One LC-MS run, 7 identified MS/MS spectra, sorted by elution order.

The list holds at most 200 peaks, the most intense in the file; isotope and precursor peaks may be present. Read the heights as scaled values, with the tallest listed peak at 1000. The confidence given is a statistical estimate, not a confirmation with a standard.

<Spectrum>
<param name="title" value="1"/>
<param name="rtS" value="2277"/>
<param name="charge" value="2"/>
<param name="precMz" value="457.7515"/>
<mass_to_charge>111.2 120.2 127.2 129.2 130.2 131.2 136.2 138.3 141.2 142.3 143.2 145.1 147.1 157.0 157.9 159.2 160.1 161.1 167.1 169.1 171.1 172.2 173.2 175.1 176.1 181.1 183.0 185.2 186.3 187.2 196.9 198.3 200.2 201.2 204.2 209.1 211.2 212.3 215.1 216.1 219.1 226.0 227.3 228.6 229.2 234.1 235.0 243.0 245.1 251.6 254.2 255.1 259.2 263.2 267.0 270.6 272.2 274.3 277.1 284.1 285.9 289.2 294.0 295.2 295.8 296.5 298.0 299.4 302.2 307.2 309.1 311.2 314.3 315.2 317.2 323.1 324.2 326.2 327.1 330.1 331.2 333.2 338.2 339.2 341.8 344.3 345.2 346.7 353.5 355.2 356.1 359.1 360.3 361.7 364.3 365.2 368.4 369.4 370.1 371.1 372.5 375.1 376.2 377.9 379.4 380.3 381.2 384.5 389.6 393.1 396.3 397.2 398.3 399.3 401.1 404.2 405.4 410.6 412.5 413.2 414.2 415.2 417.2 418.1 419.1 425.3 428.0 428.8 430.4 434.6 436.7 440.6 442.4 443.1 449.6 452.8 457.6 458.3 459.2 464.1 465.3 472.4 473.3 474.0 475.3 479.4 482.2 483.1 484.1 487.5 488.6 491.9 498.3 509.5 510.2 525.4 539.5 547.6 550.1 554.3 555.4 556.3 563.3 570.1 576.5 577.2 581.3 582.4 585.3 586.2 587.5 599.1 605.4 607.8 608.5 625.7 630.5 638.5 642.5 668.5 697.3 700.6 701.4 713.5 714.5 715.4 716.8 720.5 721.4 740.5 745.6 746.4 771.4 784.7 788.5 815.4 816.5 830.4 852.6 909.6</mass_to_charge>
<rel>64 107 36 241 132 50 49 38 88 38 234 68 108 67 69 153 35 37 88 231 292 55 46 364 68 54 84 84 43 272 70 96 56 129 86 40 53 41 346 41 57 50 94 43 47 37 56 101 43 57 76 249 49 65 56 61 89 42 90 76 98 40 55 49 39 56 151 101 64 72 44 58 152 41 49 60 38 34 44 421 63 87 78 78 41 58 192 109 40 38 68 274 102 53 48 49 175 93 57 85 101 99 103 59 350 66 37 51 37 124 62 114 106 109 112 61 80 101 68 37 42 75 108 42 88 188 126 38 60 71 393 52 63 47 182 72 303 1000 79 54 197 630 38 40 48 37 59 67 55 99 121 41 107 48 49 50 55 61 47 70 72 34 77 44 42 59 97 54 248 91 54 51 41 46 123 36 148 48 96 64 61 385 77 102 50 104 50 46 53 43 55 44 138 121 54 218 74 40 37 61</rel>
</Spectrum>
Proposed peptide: VDDLISPR, probability 99%
Matched intensity: 19% | Bonds covered: 7 of 7 | Neutral mass: 913.488 Da
Marked peaks:
y1: 175.1
y2: 272.2
y3: 359.1
y4: 472.4
y5: 585.3
y6: 700.6
y7: 815.4
b2: 215.1
b3: 330.1
b5: 556.3
b7: 740.5
y2-H2O: 254.2
a2: 187.2
a3: 302.2
y4 13C: 473.3
y5 13C: 586.2
y6 13C: 701.4
y7 13C: 816.5

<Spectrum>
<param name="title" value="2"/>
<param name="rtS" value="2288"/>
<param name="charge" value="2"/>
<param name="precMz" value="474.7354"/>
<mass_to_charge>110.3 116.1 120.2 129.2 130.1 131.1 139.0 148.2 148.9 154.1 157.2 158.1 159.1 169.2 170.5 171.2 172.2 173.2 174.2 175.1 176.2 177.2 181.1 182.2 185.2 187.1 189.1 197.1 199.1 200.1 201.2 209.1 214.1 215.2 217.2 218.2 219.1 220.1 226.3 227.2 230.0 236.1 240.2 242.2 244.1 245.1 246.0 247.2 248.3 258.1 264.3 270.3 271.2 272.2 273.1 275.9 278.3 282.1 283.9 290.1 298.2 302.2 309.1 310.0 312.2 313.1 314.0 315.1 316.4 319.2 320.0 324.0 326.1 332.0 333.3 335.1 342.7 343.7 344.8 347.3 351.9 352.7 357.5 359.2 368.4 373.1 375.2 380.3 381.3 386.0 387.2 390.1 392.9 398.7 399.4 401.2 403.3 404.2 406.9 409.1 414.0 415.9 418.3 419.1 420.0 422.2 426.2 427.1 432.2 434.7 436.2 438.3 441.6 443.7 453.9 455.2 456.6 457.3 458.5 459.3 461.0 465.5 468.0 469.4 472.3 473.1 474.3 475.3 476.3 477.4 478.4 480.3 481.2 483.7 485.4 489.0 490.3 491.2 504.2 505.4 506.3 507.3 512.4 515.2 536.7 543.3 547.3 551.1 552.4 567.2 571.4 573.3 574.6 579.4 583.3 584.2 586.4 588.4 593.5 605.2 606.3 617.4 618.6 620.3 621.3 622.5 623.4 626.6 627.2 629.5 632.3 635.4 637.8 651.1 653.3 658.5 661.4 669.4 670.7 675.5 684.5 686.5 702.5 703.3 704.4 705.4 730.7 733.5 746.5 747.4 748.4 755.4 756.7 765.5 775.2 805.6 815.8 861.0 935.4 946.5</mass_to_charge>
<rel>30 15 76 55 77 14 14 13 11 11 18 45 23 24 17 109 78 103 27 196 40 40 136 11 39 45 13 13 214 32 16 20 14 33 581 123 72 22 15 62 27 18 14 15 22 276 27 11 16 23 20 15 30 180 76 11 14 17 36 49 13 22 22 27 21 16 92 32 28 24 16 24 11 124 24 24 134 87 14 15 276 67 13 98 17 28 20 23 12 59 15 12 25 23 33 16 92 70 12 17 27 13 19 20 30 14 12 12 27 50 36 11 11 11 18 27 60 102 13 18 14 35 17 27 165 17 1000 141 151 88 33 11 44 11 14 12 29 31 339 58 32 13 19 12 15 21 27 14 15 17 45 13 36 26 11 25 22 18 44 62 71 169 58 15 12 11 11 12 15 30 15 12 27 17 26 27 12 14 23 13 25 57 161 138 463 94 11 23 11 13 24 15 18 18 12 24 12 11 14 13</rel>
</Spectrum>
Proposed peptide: DESLTLDR, probability 99%
Matched intensity: 27% | Bonds covered: 6 of 7 | Neutral mass: 947.456 Da
Marked peaks:
y1: 175.1
y2: 290.1
y3: 403.3
y4: 504.2
y5: 617.4
y6: 704.4
y6(2+): 352.7
b2: 245.1
b3: 332.0
y2-H2O: 272.2
b3-H2O: 314.0
a2: 217.2
y6 13C: 705.4

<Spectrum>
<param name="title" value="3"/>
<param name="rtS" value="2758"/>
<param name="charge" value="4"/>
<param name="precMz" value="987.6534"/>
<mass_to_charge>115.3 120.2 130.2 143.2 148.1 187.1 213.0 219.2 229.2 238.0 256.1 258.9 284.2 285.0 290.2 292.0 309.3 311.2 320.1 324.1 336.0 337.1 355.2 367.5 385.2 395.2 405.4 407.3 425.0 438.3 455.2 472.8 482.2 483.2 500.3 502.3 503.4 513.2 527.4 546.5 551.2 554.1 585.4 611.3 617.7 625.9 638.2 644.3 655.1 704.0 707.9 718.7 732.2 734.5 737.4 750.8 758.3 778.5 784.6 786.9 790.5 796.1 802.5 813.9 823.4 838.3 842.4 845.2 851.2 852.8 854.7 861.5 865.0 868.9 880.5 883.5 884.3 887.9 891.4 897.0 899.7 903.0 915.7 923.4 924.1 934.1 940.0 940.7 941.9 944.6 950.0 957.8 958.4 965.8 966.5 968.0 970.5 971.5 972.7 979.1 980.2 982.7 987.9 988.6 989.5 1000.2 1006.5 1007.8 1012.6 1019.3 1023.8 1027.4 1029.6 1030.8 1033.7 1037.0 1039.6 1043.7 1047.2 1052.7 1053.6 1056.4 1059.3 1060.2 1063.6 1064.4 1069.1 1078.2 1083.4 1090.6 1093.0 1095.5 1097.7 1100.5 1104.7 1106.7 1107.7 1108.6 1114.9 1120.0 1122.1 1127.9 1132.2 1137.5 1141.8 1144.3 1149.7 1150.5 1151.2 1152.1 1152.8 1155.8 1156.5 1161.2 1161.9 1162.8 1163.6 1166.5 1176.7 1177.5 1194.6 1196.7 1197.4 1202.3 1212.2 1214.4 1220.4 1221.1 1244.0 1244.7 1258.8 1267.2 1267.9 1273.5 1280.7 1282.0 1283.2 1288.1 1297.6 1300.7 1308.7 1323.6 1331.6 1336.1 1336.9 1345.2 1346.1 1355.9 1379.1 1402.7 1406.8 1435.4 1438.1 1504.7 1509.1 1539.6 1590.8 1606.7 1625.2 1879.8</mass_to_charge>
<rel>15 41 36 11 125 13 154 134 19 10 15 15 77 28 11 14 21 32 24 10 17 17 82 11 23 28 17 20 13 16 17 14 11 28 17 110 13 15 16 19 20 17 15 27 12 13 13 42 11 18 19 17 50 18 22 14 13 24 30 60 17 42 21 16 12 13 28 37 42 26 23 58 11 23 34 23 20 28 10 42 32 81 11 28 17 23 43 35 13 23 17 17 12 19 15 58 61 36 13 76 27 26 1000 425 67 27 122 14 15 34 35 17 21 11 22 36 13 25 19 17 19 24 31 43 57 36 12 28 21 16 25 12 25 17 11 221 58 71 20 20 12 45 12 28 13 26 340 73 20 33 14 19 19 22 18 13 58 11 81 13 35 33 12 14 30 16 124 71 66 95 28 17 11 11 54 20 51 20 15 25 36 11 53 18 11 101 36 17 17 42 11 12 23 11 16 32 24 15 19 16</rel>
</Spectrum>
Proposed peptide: GDFYAAGTPRPASDETREDEADAHEPDDGDEEPDAAE, probability 99%
Matched intensity: 26% | Bonds covered: 20 of 36 | Neutral mass: 3946.584 Da
Marked peaks:
y1: 148.1
y2: 219.2
y3: 290.2
y4: 405.4
y5: 502.3
y28(3+): 1023.8
y31(3+): 1108.6
b3: 320.1
b4: 483.2
b5: 554.1
b9: 880.5
b14: 1406.8
b17(2+): 897.0
b19(2+): 1019.3
b23(2+): 1212.2
b24(2+): 1280.7
b25(2+): 1345.2
b27(3+): 968.0
b28(3+): 1006.5
b30(3+): 1063.6
b31(3+): 1106.7
b32(3+): 1149.7
b34(3+): 1220.4
b35(3+): 1244.0
y1-H2O: 130.2
b22(2+) or a12: 1176.7
imm F: 120.2
y5 13C: 503.4

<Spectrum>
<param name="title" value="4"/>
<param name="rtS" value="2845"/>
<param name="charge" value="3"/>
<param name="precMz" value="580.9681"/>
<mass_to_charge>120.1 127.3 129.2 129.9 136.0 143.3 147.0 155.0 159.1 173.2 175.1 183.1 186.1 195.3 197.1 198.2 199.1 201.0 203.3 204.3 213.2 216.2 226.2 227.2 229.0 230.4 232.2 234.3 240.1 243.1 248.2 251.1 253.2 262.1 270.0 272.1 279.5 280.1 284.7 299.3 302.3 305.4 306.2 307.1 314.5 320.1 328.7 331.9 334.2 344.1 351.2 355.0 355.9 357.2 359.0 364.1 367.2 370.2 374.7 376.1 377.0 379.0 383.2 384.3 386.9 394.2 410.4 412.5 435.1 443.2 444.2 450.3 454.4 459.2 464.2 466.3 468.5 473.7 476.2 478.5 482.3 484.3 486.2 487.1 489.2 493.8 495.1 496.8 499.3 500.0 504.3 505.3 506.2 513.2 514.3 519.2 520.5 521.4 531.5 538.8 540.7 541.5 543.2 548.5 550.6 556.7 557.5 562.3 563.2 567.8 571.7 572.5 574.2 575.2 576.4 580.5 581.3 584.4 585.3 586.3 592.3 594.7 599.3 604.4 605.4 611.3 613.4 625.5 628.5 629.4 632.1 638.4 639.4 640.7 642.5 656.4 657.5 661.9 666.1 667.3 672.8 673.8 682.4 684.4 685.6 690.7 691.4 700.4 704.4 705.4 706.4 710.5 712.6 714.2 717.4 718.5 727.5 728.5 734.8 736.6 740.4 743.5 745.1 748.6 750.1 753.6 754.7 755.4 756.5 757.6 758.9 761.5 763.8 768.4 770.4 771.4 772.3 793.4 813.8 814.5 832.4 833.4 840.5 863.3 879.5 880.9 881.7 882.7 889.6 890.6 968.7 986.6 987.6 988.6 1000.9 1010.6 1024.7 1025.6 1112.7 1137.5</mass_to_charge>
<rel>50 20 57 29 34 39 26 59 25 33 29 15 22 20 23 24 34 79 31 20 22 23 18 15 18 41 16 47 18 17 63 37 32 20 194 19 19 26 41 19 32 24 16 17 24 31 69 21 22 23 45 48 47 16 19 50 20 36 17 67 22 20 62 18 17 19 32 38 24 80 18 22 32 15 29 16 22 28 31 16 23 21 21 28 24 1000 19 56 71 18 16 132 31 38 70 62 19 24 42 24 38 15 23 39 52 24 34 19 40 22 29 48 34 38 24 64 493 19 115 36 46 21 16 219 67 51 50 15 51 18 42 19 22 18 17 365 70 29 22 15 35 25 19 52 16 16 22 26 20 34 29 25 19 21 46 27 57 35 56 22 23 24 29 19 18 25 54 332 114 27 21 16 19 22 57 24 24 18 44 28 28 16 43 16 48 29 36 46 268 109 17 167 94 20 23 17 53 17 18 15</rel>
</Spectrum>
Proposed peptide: AYAHAAAVPGDLVEAASK, probability 99%
Matched intensity: 36% | Bonds covered: 9 of 17 | Neutral mass: 1739.882 Da
Marked peaks:
y2: 234.3
y5: 505.3
y6: 604.4
y9: 889.6
y10: 986.6
y10(2+): 493.8
b4: 443.2
b5: 514.3
b6: 585.3
b7: 656.4
b8: 755.4
b4 13C: 444.2
y5 13C: 506.2
b6 13C: 586.3
y6 13C: 605.4
b7 13C: 657.5
b8 13C: 756.5
y9 13C: 890.6
y10 13C: 987.6

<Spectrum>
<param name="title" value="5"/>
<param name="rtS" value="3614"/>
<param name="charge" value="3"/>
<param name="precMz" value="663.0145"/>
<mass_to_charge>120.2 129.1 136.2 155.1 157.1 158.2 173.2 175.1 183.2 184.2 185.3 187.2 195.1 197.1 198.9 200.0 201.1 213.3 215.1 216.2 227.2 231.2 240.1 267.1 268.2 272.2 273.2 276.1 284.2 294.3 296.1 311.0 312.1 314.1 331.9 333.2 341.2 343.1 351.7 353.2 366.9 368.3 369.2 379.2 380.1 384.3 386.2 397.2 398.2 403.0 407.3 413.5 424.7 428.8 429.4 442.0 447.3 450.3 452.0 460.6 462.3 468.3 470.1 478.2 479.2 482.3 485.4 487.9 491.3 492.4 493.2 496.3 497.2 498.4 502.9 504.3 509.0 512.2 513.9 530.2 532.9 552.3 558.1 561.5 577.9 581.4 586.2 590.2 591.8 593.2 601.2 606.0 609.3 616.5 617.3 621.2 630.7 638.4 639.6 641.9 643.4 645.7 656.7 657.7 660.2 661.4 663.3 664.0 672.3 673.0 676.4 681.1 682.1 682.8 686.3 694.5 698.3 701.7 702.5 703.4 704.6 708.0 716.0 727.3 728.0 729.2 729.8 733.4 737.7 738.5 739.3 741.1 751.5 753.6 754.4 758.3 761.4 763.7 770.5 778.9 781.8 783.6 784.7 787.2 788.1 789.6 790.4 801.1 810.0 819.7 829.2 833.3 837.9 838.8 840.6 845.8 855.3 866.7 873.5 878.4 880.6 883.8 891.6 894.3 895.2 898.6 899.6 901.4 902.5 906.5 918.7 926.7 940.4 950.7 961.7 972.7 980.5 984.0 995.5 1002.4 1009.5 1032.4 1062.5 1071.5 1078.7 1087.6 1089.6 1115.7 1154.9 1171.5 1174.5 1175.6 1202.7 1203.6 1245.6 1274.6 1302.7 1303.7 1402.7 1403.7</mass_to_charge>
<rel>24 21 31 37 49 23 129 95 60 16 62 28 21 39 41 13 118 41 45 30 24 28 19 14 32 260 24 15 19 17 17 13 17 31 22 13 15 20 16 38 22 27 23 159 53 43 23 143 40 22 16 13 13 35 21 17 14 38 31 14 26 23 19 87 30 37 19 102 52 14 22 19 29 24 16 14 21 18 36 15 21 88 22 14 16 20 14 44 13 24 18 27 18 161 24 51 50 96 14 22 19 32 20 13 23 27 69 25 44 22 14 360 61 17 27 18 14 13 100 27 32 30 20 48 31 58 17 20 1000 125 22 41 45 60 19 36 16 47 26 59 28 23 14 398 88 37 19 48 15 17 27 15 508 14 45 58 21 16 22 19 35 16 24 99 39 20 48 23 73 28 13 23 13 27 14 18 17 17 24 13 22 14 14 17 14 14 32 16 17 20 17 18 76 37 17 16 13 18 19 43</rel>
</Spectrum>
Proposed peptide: EALTVLEQEGFVRNEPR, probability 99%
Matched intensity: 40% | Bonds covered: 11 of 16 | Neutral mass: 1986.022 Da
Marked peaks:
y1: 175.1
y2: 272.2
y6: 770.5
y8(2+): 487.9
y9(2+): 552.3
y10(2+): 616.5
y11(2+): 681.1
y12(2+): 737.7
y13(2+): 787.2
y14(2+): 837.9
y15(2+): 894.3
b2: 201.1
b3: 314.1
b4-H2O: 397.2
a2: 173.2
imm F: 120.2
b4-H2O 13C: 398.2

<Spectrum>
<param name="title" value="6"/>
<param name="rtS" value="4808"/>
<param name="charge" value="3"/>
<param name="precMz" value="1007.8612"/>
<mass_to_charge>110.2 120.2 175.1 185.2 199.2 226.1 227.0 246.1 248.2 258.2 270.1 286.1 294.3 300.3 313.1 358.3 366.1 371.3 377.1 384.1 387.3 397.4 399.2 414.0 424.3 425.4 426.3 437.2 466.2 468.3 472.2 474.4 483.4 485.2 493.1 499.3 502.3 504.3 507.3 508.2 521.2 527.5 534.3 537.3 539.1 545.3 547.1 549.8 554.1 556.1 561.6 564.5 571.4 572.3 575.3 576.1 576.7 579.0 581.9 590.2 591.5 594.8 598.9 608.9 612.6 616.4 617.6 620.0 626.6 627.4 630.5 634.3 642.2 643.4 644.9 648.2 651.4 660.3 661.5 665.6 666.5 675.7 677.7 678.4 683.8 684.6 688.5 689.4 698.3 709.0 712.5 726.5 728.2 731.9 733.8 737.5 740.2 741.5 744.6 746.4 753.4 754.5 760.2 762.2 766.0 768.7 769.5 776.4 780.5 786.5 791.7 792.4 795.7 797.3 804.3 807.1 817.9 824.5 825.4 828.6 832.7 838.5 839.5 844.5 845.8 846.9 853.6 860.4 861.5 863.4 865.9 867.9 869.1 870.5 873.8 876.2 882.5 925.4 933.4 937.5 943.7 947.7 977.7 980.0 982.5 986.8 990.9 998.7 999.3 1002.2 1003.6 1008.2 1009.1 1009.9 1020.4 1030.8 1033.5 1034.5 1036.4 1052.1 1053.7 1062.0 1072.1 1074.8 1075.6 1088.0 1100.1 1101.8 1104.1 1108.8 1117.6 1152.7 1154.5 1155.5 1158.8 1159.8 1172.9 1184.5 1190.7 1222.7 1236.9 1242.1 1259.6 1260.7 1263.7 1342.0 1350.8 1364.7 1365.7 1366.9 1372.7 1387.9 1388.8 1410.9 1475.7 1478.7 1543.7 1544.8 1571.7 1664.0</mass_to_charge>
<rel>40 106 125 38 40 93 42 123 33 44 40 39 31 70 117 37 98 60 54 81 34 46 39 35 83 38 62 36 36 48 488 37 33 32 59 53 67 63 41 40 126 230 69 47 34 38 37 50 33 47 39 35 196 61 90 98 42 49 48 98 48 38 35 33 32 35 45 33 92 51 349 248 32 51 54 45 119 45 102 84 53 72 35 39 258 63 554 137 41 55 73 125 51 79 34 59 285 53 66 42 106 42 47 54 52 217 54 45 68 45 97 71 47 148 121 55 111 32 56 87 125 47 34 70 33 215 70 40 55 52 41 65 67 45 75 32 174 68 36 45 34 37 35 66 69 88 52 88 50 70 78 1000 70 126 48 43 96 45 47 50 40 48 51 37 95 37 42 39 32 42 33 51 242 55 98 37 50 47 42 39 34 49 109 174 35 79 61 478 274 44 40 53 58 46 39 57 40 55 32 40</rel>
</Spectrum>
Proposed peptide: RAAFELPPNGVVNLGVGAPEGISSVANEEK, probability 99%
Matched intensity: 25% | Bonds covered: 16 of 29 | Neutral mass: 3020.562 Da
Marked peaks:
y5: 590.2
y7: 776.4
y8: 863.4
y10: 1033.5
y12: 1259.6
y12(2+): 630.5
y16: 1543.7
b5: 575.3
b6: 688.5
b8: 882.5
b10: 1053.7
b10(2+): 527.5
b11: 1152.7
b12(2+): 626.6
b13(2+): 683.8
b14: 1478.7
b14(2+): 740.2
b15(2+): 768.7
b16(2+): 817.9
b17(2+): 846.9
y2-H2O: 258.2
y3-H2O: 387.3
y4-NH3: 502.3
b28-H2O(2+): 1364.7
precursor-H2O(3+): 1002.2
imm F: 120.2
y10 13C: 1034.5

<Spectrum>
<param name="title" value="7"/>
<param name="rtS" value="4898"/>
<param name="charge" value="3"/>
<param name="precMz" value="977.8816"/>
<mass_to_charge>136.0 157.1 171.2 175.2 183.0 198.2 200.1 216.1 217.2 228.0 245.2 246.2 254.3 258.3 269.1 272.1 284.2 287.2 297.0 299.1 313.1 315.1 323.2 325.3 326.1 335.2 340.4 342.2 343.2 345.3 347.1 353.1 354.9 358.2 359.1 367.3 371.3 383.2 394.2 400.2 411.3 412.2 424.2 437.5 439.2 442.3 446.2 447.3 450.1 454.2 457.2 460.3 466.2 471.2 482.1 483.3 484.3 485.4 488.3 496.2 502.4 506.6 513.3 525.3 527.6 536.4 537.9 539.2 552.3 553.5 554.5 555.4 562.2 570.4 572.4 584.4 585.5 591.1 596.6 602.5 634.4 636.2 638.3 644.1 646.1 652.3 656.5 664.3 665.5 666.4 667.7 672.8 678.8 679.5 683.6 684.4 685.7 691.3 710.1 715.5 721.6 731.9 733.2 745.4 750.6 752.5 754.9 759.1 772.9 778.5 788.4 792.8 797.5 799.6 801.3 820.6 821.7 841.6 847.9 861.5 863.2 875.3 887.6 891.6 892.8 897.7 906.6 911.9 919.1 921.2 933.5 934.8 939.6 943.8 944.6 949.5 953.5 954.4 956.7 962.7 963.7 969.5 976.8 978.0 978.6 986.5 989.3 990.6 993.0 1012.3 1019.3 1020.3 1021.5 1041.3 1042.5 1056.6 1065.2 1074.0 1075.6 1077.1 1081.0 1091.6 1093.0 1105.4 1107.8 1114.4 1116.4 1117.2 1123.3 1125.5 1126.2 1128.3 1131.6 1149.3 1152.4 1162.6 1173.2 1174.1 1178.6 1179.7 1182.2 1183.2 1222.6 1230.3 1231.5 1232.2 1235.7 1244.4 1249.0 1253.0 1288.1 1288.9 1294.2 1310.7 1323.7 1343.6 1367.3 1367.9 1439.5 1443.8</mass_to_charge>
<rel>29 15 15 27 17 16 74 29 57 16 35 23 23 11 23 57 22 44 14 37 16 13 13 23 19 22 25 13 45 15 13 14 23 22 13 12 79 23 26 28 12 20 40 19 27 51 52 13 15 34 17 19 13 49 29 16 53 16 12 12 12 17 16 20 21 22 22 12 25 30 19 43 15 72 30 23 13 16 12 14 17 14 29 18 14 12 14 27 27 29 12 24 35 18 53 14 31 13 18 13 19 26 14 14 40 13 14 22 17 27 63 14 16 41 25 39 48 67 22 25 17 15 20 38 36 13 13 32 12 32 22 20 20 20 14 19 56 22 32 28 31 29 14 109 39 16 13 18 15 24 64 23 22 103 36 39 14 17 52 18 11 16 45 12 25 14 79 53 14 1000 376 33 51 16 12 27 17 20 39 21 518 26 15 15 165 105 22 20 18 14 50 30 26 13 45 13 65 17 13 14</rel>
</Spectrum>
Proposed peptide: AQSALVLPAPAGVEADRLVVIGLGSEKDR, probability 90%
Matched intensity: 30% | Bonds covered: 9 of 28 | Neutral mass: 2930.623 Da
Marked peaks:
y1: 175.2
y8: 861.5
y20(2+): 1041.3
y22(2+): 1125.5
y23(2+): 1182.2
y24(2+): 1231.5
b2: 200.1
b3: 287.2
b4: 358.2
b5: 471.2
b6: 570.4
b7: 683.6
b7 13C: 684.4

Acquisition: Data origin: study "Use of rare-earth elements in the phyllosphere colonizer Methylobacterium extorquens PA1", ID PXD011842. Species sampled: Methylorubrum extorquens PA1. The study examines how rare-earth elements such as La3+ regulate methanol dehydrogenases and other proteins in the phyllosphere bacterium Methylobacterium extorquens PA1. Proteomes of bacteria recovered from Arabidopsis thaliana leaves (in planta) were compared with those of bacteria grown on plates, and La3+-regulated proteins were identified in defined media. Conditions of this sample: strain: PA1; material: bacterial cells. The protease here was trypsin. MS2 spectra: HCD, acquired on Orbitrap Fusion. MS2 resolution: low (0.5 m/z tolerance).